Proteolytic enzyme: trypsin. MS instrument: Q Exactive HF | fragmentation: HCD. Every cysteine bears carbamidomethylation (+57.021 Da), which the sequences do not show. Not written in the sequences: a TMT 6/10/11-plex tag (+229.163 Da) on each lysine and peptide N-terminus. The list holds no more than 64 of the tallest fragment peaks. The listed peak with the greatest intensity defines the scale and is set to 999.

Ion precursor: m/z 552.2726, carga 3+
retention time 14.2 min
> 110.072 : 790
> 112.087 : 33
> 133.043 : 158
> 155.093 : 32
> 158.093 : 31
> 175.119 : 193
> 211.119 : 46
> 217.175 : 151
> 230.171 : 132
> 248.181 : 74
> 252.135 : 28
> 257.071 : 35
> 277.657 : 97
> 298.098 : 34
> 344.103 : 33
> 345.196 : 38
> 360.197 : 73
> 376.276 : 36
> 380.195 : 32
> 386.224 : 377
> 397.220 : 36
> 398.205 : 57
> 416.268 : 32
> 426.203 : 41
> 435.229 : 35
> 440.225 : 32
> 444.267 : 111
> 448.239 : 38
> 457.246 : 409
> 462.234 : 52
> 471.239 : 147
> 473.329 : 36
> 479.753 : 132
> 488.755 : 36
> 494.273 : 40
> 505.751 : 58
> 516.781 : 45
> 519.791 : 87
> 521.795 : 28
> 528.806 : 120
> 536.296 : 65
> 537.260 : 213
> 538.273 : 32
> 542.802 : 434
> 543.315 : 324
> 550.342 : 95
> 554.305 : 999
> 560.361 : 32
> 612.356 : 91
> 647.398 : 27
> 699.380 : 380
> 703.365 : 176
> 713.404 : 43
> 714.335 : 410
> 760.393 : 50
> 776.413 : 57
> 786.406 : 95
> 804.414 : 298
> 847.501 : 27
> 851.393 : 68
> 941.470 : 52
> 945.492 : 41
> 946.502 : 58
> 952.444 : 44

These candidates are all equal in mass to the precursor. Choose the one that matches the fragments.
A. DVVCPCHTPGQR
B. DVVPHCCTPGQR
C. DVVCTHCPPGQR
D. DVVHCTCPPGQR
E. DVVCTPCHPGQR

C, sequence DVVCTHCPPGQR.

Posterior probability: 99%
Labelled peaks: 110.072 imm H, 112.087 imm R-NH3, 133.043 imm C(cam), 158.093 y1-NH3, 175.119 y1, 230.171 intact tag, 252.135 int. PPG, 277.657 y5++, 298.098 int. HC, 345.196 b1, 360.197 y3, 380.195 int. PPGQ, 416.268 a2, 426.203 y7++, 440.225 y4-NH3, 444.267 b2, 462.234 b6-H2O++, 471.239 b6++, 554.305 y5, 703.365 b4, 714.335 y6, 776.413 a5, 786.406 b5-H2O, 804.414 b5, 851.393 y7, 941.470 b6, 952.444 y8